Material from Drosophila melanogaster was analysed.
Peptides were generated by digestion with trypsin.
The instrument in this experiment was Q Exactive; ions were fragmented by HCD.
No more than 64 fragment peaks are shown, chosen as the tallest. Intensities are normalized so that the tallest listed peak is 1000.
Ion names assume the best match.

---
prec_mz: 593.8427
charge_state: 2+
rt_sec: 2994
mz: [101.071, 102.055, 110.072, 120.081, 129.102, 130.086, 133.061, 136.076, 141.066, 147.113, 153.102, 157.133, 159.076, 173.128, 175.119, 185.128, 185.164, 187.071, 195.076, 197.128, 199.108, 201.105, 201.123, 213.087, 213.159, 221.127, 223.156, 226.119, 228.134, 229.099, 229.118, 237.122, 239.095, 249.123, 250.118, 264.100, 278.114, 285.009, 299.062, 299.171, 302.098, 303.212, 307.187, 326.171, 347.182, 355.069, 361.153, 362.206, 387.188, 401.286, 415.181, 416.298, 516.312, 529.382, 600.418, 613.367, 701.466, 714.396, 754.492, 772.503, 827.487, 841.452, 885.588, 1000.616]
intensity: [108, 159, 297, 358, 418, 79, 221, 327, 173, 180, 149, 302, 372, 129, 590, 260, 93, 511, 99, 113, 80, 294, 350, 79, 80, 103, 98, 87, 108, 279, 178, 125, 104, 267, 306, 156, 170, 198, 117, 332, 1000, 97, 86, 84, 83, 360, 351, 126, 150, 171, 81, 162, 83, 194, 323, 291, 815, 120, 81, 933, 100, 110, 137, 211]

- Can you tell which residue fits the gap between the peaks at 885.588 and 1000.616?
  Here the gap is 115.028, a match for aspartate (D) with its residue mass of 115.027.

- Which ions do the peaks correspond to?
  175.119 [y1+ +R]; 303.212 [y2+ +K]; 416.298 [y3+ +L]; 529.382 [y4+ +I]; 600.418 [y5+ +A]; 701.466 [y6+ +T]; 772.503 [y7+ +A]; 885.588 [y8+ +L]; 1000.616 [y9+ +D]; 187.071 [b2+ +GE]; 302.098 [b3+ +D]; 415.181 [b4+ +L]; 754.492 [y7-H2O+]; 159.076 [a2+]; 387.188 [a4+]; 102.055 [immonium E]

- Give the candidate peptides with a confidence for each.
  * GEDLATAILKR: 99%

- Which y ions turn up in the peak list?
  y1, y2, y3, y4, y5, y6, y7, y8 and y9.

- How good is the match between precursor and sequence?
  The calculated value is m/z 593.8431, and the resulting error is -0.7 ppm.

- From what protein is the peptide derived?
  Transitional endoplasmic reticulum ATPase TER94 (TER94, Q7KN62), residues 6 to 16.

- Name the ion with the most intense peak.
  The peak at m/z 302.098 comes from b3+, that is, the first 3 residues (GED), charge 1+.